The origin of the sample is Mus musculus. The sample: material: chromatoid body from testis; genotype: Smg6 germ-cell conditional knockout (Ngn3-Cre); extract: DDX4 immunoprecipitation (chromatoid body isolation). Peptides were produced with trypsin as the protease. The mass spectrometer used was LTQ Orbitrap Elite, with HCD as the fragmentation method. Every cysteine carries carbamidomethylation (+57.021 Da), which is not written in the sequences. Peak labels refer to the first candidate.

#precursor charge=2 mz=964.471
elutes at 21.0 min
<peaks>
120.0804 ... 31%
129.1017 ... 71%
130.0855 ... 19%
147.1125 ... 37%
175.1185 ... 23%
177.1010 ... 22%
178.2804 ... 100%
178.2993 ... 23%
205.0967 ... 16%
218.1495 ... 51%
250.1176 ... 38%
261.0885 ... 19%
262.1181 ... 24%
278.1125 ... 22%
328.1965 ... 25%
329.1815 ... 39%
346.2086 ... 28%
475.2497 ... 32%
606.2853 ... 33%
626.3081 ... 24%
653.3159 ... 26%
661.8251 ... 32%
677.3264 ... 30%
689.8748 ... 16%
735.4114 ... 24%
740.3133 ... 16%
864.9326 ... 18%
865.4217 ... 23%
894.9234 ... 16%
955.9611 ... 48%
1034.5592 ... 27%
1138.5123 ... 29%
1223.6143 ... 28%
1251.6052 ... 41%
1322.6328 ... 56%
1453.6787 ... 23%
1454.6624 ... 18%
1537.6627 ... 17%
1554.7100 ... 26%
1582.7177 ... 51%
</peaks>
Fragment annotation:
immonium F: 120.0804
y1-H2O: 129.1017
y1-NH3: 130.0855
y1: 147.1125
internal FG-CO: 177.1010
internal FG: 205.0967
y2: 218.1495
a2: 250.1176
b2-NH3: 261.0885
internal NF: 262.1181
b2: 278.1125
y3-H2O: 328.1965
y3-NH3: 329.1815
y3: 346.2086
y4: 475.2497
y5: 606.2853
b11++: 626.3081
b12-NH3++: 653.3159
b12++: 661.8251
y6: 677.3264
p-NH3++: 955.9611
b10: 1138.5123
a11: 1223.6143
b11: 1251.6052
b12: 1322.6328
b13: 1453.6787
b14: 1582.7177
Candidate: NYTGDRLNFGLAMEQAK [almost certain, 99%]
Monoisotopic mass: 1926.9258 Da
Protein's organism: Mus musculus
Residues the ladder does not order: N1-Y2, T3-G10